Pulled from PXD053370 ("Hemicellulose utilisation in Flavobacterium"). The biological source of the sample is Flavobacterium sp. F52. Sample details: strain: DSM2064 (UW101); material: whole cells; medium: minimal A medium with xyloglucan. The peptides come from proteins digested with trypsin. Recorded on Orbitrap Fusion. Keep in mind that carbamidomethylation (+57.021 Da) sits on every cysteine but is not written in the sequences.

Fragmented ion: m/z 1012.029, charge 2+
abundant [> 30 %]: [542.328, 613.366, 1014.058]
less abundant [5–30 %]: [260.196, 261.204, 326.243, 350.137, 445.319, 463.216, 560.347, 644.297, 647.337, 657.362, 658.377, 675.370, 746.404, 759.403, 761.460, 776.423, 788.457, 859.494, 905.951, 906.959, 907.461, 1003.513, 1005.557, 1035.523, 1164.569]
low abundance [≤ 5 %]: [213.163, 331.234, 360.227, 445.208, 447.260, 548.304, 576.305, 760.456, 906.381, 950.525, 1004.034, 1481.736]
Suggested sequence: IVIFSDLAEQMYAPNAIK, confident, 99%
Formula: C93H147N21O27S | Monoisotopic mass: 2022.0496 Da | Intensity explained: 60% | Cleavages seen: 13 of 17 | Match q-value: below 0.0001 | Measured neutral mass: 2022.043 Da
Peak labels:
260.196,y2
331.234,y3
542.328,y5
613.366,y6
776.423,y7
907.461,y8
1035.523,y9
1164.569,y10
905.951,y16^2
213.163,b2
326.243,b3
560.347,b5
675.370,b6
788.457,b7
859.494,b8
1481.736,b13
759.403,y7-17
657.362,b6-18
760.456,a7
1003.513,parent-17^2
360.227,int(VIF)
447.260,int(VIFS)
463.216,int(IFSD)